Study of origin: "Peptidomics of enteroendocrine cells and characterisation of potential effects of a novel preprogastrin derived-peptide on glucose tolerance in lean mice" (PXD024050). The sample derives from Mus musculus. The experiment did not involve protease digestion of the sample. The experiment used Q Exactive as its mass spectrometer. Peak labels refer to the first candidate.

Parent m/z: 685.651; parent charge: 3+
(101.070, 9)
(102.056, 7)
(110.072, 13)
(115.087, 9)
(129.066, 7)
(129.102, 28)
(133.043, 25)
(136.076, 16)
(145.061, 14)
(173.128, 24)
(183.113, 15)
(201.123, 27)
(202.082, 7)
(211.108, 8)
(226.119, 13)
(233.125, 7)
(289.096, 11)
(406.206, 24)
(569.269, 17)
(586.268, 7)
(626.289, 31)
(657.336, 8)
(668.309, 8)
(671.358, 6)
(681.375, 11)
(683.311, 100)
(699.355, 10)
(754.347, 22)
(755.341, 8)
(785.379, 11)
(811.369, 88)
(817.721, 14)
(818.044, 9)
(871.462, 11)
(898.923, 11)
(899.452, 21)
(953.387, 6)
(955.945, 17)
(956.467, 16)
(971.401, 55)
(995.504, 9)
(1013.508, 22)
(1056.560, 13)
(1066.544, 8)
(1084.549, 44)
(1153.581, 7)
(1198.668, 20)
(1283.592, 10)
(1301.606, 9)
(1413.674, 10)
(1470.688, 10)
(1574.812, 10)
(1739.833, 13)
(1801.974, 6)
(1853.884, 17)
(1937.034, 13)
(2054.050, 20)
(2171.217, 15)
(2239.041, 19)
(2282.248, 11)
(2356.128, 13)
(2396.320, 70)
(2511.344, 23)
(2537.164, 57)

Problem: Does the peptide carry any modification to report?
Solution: Yes, modified as follows: carbamidomethylation on C15.

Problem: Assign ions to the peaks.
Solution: 406.206 [y4], 569.269 [y5], 626.289 [y6], 683.311 [y7], 754.347 [y8], 811.369 [y9], 971.401 [y10], 1739.833 [y19], 898.923 [y20^2+], 1853.884 [y21], 955.945 [y22^2+], 145.061 [b2], 202.082 [b3], 586.268 [b8], 699.355 [b9], 1013.508 [b13], 1084.549 [b14], 1301.606 [b16], 953.387 [y10-H2O], 995.504 [b13-H2O], 1066.544 [b14-H2O], 1283.592 [b16-H2O], 671.358 [a9], 1056.560 [a14], 101.070 [GA-CO internal], 129.066 [GA internal], 173.128 [IS-CO internal], 183.113 [IS-H2O internal], 201.123 [IS internal], 289.096 [GAC[Carbamidomethyl] internal], 133.043 [imm C(cam)], 136.076 [imm Y]

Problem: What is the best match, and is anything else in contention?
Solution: SGGGGGGRISLGGAC[Carbamidomethyl]GAGGYGSRS
How sure: 0.99

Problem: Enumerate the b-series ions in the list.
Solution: b2, b3, b8, b9, b13, b14 and b16.

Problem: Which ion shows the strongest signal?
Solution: The ion at m/z 683.311 is y7, corresponding to the last 7 residues (GGYGSRS), charge 1+.

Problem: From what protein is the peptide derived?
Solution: Keratin, type II cytoskeletal 5 (Krt5, Q922U2), residues 38 to 61.

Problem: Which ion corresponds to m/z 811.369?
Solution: That peak, m/z 811.369, is y9: the last 9 residues (GAGGYGSRS), charge 1+.